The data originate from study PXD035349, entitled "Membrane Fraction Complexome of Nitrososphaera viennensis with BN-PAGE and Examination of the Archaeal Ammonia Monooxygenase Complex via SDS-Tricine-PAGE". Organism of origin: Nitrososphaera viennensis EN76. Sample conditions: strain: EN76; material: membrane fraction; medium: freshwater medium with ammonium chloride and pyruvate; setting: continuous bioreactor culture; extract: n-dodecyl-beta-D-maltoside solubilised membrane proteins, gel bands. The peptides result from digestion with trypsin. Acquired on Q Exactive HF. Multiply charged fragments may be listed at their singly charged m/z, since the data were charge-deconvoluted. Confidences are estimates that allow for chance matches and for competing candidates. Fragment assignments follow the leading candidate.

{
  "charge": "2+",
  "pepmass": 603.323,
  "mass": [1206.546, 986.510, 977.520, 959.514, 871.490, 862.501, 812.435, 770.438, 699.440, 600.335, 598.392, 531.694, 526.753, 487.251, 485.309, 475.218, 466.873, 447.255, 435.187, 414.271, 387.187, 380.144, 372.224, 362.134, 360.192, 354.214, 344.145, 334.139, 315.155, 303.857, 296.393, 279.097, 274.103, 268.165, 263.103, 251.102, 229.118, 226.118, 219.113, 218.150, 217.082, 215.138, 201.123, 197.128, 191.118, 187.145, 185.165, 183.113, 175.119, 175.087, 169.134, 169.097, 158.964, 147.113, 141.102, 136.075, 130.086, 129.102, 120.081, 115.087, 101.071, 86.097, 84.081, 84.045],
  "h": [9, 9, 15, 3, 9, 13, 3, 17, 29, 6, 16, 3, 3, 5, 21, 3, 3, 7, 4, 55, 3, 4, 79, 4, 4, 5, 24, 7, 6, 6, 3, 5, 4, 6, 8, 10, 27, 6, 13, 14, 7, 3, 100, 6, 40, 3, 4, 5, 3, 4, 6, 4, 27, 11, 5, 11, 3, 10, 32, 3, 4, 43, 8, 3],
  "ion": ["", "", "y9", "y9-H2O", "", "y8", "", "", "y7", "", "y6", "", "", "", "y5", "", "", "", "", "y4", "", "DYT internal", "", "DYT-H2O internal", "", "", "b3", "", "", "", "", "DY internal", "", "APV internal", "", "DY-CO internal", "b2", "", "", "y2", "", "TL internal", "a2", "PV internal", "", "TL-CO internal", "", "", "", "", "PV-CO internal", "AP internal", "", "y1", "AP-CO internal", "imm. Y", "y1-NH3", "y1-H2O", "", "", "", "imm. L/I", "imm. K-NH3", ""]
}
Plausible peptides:
  DIDYTLAPVAK - 99%
Mods: none
Formula: C55H88N12O18
Intensity explained: 56%
Backbone bonds with an ion: 8 of 10
From protein: Phosphoglycerate kinase (pgk, A0A060HG26)
Taxon: Nitrososphaera viennensis
Stretches of unproven order: D1-I2, P8-V9